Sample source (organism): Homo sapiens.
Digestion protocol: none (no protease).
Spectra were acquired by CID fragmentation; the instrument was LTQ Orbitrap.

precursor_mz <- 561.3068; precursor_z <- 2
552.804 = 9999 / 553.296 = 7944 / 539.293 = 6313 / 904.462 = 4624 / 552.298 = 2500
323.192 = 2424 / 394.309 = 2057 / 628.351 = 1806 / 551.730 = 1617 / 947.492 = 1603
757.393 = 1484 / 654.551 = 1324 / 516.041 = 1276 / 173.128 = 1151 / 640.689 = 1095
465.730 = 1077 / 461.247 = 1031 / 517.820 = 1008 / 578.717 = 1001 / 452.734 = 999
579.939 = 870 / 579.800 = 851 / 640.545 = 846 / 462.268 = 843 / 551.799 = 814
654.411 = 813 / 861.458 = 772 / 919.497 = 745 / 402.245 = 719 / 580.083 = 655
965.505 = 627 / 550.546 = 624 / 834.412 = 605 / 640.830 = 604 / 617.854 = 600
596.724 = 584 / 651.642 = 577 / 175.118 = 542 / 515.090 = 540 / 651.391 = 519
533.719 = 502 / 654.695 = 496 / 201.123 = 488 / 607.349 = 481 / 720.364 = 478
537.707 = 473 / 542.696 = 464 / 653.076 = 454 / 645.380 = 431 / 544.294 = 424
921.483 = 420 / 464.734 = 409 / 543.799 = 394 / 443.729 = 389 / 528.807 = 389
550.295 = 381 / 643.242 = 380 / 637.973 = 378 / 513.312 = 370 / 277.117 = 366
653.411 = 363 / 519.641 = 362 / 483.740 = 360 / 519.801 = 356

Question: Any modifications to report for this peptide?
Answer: Modifications to report: none.

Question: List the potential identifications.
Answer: TVFESRNLR, probability 99%

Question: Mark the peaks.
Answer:
904.462 y7-NH3
552.298 p-H2O++
323.192 y5++
628.351 y5-NH3
947.492 b8
757.393 y6-NH3
173.128 a2
461.247 y7++
452.734 y7-NH3++
919.497 a8
402.245 y3
834.412 b7
175.118 y1
201.123 b2
720.364 b6
645.380 y5
921.483 y7
277.117 internal FE